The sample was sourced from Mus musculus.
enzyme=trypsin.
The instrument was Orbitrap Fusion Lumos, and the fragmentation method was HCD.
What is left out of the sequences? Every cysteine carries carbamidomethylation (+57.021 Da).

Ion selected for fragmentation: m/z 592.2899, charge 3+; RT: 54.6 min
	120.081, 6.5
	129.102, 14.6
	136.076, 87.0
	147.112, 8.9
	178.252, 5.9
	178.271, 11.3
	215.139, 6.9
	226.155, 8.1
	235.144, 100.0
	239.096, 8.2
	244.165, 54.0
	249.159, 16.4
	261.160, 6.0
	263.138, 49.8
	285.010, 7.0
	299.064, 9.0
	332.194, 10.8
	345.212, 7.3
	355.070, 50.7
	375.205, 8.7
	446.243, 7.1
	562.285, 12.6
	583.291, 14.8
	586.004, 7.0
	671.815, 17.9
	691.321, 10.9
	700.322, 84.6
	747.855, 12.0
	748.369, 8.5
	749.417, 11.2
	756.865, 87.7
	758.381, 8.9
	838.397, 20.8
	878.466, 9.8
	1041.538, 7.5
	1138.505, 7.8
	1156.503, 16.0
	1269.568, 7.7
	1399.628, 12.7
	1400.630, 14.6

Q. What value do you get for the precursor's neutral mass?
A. Neutral mass: 1773.848 Da; formula: (m/z − 1.00728) × 3.

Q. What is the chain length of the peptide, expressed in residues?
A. 15 residues long.

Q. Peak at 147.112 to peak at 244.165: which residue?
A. Gap: 97.053 | Match: proline (P) | Residue mass: 97.053

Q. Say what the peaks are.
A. 120.081 F immonium, 129.102 y1-H2O, 136.076 Y immonium, 147.112 y1, 226.155 y2-H2O, 235.144 a2, 244.165 y2, 263.138 b2, 345.212 y3, 671.815 y11²⁺, 691.321 y12-H2O²⁺, 700.322 y12²⁺, 747.855 y13-H2O²⁺, 749.417 y6, 756.865 y13²⁺, 838.397 y14²⁺, 878.466 y7, 1041.538 y8, 1399.628 y12, 1400.630 y12 13C

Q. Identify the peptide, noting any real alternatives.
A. VYIGGEDYEKEFTPK - 0.99